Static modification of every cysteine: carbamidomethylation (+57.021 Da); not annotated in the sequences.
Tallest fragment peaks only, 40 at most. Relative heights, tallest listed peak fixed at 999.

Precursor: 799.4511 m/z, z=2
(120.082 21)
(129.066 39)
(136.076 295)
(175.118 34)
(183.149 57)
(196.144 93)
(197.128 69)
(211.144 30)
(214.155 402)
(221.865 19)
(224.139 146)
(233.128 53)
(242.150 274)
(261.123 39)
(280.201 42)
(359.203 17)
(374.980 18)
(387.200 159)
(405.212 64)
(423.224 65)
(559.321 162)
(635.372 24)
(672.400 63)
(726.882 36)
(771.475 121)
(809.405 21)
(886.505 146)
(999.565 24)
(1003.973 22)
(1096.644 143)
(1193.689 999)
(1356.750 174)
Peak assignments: 136.08 immonium Y; 175.12 y1; 183.15 int(PI-28); 211.14 int(PI); 214.16 a2; 224.14 b2-18; 233.13 int(YP-28); 242.15 b2; 261.12 int(YP); 387.20 b3-18; 405.21 b3; 423.22 int(PPIN(+0.98)); 559.32 y5; 635.37 int(PPIN(+0.98)VL); 672.40 y6; 771.48 y7; 809.41 b7-18; 886.51 y8; 1096.64 y10; 1193.69 y11; 1356.75 y12
Match: QIYPPIN(+0.98)VLPSLSR
How sure: firm
Precursor mass error: +0.1 ppm
Cleavages seen: 8 of 13
Neutral mass: 1596.888 Da
Stretches of unproven order: Q1-I2, P5-I6, P10-S13

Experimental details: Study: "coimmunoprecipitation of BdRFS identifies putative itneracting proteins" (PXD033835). The sample is from Brachypodium distachyon. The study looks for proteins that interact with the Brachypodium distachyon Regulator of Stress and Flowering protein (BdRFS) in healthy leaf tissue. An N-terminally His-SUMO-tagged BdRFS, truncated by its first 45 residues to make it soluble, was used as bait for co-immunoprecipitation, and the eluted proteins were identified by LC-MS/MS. Sample details: material: leaf; health: healthy; extract: co-immunoprecipitation eluate, in-gel trypsin digest. The sample was digested using trypsin. MS instrument: Q Exactive HF. Fragment peaks have been charge-reduced to 1+ wherever their charge could be determined.